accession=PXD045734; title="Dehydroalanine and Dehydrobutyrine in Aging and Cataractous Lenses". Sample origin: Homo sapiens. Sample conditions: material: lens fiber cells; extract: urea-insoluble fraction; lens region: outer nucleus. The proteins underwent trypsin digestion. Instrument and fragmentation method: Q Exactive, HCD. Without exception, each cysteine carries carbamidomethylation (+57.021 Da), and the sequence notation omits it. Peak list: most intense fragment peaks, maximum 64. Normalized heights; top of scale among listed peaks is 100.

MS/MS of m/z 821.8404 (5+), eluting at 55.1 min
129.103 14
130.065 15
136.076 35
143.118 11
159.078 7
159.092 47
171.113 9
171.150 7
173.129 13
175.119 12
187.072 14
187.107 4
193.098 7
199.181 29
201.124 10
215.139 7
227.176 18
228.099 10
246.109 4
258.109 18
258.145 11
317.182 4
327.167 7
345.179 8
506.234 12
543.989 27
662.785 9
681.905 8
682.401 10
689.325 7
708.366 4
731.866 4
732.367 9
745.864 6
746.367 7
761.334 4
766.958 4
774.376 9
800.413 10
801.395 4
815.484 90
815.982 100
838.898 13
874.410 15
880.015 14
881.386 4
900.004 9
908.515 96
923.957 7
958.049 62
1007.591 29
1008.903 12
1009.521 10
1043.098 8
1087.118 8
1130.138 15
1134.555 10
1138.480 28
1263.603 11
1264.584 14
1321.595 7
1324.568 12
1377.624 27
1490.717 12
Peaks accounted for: 175.119 y1, 681.905 y12 2+, 766.958 y14 2+, 815.484 y15 2+, 543.989 y15 3+, 880.015 y16 2+, 908.515 y17 2+, 958.049 y18 2+, 1007.591 y19 2+, 1043.098 y20 2+, 1130.138 y22 2+, 227.176 b2, 1134.555 b9, 1263.603 b10, 1377.624 b12, 689.325 b12 2+, 1490.717 b13, 745.864 b13 2+, 774.376 b14 2+, 838.898 b15 2+, 874.410 b16 2+, 923.957 b17 2+, 900.004 y17-NH3 2+, 199.181 a2, 143.118 int. GI-CO, 159.078 int. SA, 171.113 int. GI, 173.129 int. TV-CO, 187.072 int. EG, 187.107 int. VS, 201.124 int. TV, 215.139 int. LT, 228.099 int. SSA-H2O, 246.109 int. SSA, 258.109 int. GEA, 258.145 int. AVS, 345.179 int. AVSS, 136.076 imm Y, 682.401 y12 2+ isotope, 746.367 b13 2+ isotope, 815.982 y15 2+ isotope
Interpretation: ILTVEDHYYEGGIGEAVSSAVVGEPGITVTHLAVNRVPR, probability 90%
Mods: none | Theoretical neutral mass: 4104.1280 Da | Precursor error: +9.2 ppm | Source protein: Transketolase (TKT, P29401)